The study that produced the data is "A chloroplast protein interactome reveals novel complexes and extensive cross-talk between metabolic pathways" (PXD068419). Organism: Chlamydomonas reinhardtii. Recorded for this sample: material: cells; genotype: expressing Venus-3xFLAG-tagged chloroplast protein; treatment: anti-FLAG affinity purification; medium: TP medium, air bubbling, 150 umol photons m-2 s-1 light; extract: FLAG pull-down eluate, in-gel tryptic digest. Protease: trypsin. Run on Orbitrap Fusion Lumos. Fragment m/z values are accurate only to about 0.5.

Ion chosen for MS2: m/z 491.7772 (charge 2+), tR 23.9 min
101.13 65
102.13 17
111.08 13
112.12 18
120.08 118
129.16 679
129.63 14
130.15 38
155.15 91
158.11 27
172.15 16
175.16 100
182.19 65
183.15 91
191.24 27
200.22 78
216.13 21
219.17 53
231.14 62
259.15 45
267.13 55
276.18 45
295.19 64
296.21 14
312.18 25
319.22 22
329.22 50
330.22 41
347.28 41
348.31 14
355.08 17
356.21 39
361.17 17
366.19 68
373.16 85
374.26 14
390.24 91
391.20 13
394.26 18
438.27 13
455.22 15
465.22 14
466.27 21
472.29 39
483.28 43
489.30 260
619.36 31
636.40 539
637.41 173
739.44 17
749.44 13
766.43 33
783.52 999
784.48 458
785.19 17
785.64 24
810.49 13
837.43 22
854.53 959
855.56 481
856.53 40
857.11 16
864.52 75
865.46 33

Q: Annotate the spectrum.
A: 783.52 (y6+); 854.53 (y7+); 636.40 (y5+); 855.56 (y7+ iso1); 784.48 (y6+ iso1); 489.30 (y4+); 637.41 (y5+ iso1); 120.08 (immonium F); 175.16 (y1+); 390.24 (y3+); 183.15 (b2-NH3+); 373.16 (y3-NH3+); 200.22 (b2+); 182.19 (b2-H2O+); 101.13 (a1+); 329.22 (b3-H2O+); 259.15 (y2-NH3+); 276.18 (y2+); 347.28 (b3+); 472.29 (y4-NH3+); 766.43 (y6-NH3+); 619.36 (y5-NH3+); 158.11 (y1-NH3+); 319.22 (a3+); 837.43 (y7-NH3+); 374.26 (y3-NH3+ iso1); 391.20 (y3+ iso1)

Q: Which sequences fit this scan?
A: KAFFVNTR
Certainty: high, 99%

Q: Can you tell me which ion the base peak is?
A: The signal at m/z 783.52 is annotated y6+: the last 6 residues (FFVNTR), charge 1+.

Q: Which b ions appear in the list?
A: b2 and b3.

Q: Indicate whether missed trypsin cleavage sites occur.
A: Missed sites: 1, after K1.